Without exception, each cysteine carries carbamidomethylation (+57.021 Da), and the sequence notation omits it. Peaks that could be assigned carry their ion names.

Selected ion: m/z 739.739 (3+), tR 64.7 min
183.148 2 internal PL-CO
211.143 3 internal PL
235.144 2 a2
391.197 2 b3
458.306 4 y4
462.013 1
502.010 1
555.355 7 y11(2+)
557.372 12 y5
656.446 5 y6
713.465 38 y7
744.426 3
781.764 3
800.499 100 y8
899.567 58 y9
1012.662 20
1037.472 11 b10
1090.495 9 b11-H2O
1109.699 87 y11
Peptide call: YVQWSGTSGAAPLVSGVVALVR
Estimated confidence: probable, 90%
Could also be: none
Mods: none | Calculated mass: 2216.1954 Da | Share of listed intensity explained: 92% | Protein: Secreted serine peptidase family S8 (CMN_02235, A0AAI8ZJP7) | Precursor neutral mass: 2216.195 Da | Residues the ladder does not order: Y1-Q3, W4-A10, P12-L13, A19-R22

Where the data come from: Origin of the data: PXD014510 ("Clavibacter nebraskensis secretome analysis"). Sample: Clavibacter nebraskensis NCPPB 2581. Conditions of this sample: material: bacterial secretome; strain: DOAB232 (weakly aggressive); medium: tomato xylem sap (non-host). The proteins had been digested by trypsin. The measurements were made on Q Exactive.